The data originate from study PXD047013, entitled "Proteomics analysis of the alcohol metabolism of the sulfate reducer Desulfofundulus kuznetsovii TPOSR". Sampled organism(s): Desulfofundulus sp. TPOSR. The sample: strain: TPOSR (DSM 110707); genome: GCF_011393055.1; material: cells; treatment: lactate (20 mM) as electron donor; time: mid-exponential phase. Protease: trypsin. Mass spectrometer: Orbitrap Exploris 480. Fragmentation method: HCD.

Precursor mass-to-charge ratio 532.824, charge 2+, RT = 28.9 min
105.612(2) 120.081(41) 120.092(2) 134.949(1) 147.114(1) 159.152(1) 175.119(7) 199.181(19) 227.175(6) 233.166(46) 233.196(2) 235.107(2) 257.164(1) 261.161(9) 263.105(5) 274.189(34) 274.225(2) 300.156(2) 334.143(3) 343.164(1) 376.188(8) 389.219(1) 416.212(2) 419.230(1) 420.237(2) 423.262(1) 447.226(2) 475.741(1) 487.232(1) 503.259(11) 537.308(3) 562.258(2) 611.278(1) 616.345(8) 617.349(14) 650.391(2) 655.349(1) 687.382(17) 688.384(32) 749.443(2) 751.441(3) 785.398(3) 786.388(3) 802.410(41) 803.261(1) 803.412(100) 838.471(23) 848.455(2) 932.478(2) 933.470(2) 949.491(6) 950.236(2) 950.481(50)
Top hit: LLSTINYLK
Estimated confidence: fairly confident, 85%
Share of listed intensity explained: 11% | Backbone bonds with an ion: 6 of 8 | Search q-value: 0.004 | Observed mass: 1063.633 Da | Specificity: one end was not made by the enzyme
Annotation: 147.114 y1; 199.181 a2; 227.175 b2; 423.262 y3; 537.308 y4; 650.391 y5; 751.441 y6; 838.471 y7